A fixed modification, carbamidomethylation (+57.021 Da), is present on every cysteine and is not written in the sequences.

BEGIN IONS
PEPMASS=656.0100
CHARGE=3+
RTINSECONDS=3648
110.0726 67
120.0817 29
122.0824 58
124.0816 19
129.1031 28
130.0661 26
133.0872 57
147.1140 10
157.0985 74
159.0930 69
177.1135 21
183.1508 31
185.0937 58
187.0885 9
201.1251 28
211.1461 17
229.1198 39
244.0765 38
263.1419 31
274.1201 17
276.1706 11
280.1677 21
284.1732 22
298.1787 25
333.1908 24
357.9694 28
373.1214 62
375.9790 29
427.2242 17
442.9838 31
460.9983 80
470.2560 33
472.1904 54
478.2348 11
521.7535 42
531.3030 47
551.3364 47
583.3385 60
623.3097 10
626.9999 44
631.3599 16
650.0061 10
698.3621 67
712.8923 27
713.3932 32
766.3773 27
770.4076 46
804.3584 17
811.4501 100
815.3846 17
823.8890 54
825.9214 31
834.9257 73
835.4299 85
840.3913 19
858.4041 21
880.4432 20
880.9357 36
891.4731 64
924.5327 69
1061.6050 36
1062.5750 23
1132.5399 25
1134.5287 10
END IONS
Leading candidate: SPLEDYSLHIIDLHTGR (prob. 99%)
PTMs: none
Monoisotopic mass: 1964.9956 Da
Explained intensity: 55%
Observed mass: 1965.008 Da
Ions assigned: 110.0726 -> imm H | 157.0985 -> a2 | 183.1508 -> internal PL-28 | 185.0937 -> b2 | 201.1251 -> internal SL | 211.1461 -> internal PL | 229.1198 -> internal ID | 280.1677 -> b3-18 | 298.1787 -> b3 | 333.1908 -> y3 | 427.2242 -> b4 | 470.2560 -> y4 | 521.7535 -> b9^2+ | 531.3030 -> y9^2+ | 583.3385 -> y5 | 626.9999 -> y16^3+ | 631.3599 -> y11^2+ | 650.0061 -> prec-18^3+ | 698.3621 -> y6 | 712.8923 -> y12^2+ | 713.3932 -> y12^2+ 13C | 770.4076 -> y13^2+ | 811.4501 -> y7 | 825.9214 -> y14-18^2+ | 834.9257 -> y14^2+ | 835.4299 -> y14^2+ 13C | 891.4731 -> y15^2+ | 924.5327 -> y8 | 1061.6050 -> y9

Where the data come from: Sample source (organism): Homo sapiens. The peptides come from proteins digested with trypsin. Precursor fragmentation: HCD.